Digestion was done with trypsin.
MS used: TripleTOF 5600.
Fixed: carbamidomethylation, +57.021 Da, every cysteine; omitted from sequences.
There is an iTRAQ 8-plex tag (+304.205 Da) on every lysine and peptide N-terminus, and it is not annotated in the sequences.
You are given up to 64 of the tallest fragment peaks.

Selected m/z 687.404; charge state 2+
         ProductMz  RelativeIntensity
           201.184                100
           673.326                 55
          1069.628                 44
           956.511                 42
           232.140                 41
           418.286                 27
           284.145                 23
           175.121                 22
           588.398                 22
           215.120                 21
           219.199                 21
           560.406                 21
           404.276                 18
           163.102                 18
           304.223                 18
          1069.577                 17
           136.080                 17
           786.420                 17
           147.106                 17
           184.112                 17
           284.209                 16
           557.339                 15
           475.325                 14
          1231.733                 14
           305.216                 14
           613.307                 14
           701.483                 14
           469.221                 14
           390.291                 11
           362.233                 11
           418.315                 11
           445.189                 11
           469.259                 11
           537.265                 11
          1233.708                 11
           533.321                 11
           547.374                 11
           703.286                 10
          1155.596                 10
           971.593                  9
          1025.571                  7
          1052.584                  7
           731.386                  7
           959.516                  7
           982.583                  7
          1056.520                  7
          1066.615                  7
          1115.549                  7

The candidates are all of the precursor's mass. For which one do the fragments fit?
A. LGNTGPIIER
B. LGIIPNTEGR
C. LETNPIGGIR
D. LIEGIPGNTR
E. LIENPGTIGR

LGIIPNTEGR, listed as B. Matched b and y ions per candidate: 3 for A, 8 for B, 2 for C, 2 for D and 3 for E.

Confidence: near certain, 99%
Fragment annotation: y(1)+ = 175.121, y(2)+ = 232.140, b(2)+ = 475.325, a(3)+ = 560.406, b(3)+ = 588.398, y(6)+ = 673.326, b(4)+ = 701.483, y(7)+ = 786.420, y(9)+ = 956.511